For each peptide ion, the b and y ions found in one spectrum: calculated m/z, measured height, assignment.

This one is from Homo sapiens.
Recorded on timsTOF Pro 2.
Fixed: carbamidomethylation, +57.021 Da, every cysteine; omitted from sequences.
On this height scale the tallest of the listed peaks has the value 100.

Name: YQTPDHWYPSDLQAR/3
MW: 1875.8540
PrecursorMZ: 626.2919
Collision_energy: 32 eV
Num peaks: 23
292.129 43 b2
374.215 22 y3
393.177 25 b3
393.709 48 y7++
475.241 50 y8++
487.299 35 y4
546.233 25 b8++
568.280 18 y9++
594.759 29 b9++
602.326 24 y5
636.810 30 y10++
689.358 19 y6
742.315 25 b6
742.849 63 y12++
786.410 100 y7
793.373 49 y13++
857.403 26 y14++
928.395 18 b7
949.474 49 y8
1091.458 11 b8
1135.553 20 y9
1272.612 18 y10
1387.639 12 y11

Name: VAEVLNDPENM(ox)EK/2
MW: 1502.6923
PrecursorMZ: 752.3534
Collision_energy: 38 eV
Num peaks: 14
300.155 99 b3
399.224 66 b4
512.308 69 b5
626.351 19 b6
666.276 49 y5
741.378 20 b7
763.329 100 y6
838.430 33 b8
878.356 49 y7
992.399 38 y8
1105.483 82 y9
1204.551 46 y10
1228.551 42 b11
1333.594 68 y11

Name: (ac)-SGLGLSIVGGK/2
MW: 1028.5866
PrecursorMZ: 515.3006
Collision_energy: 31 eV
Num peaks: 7
300.155 54 b3
557.293 45 b6
560.340 100 y6
673.424 48 y7
769.445 34 b8
843.530 36 y9
900.551 43 y10

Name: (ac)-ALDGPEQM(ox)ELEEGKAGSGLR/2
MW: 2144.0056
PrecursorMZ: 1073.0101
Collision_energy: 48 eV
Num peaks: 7
489.278 48 y5
560.315 20 y6
625.283 63 b6
745.432 30 y8
874.474 100 y9
1392.679 32 y13
1649.780 64 y15

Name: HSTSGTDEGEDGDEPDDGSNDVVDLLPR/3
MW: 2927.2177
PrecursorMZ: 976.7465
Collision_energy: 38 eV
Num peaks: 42
272.172 100 y2
385.256 44 y3
413.178 30 b4
498.340 21 y4
564.306 36 y10++
571.247 21 b6
587.218 24 b12++
613.367 24 y5
644.732 54 b13++
650.331 36 y12++
686.274 30 b7
707.844 25 y13++
712.435 36 y6
756.370 53 y14++
811.504 39 y7
815.293 19 b16++
815.317 12 b8
820.892 27 y15++
872.338 18 b9
901.317 40 b18++
906.916 25 y17++
926.531 25 y8
964.429 27 y18++
1001.381 23 b10
1040.573 20 y9
1057.461 21 y20++
1059.368 21 b21++
1108.902 25 b22++
1116.408 26 b11
1127.605 7 y10
1158.436 34 b23++
1173.429 20 b12
1184.627 21 y11
1215.950 39 b24++
1258.531 21 y24++
1272.492 3 b25++
1288.456 21 b13
1299.654 10 y12
1329.034 21 b26++
1417.499 20 b14
1511.734 24 y14
1629.578 15 b16

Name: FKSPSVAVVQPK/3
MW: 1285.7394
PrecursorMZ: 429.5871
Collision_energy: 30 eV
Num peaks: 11
244.166 100 y2
363.203 37 b3
471.293 28 y4
547.287 43 b5
570.361 53 y5
641.398 76 y6
646.356 34 b6
717.393 24 b7
740.466 11 y7
816.461 51 b8
827.499 44 y8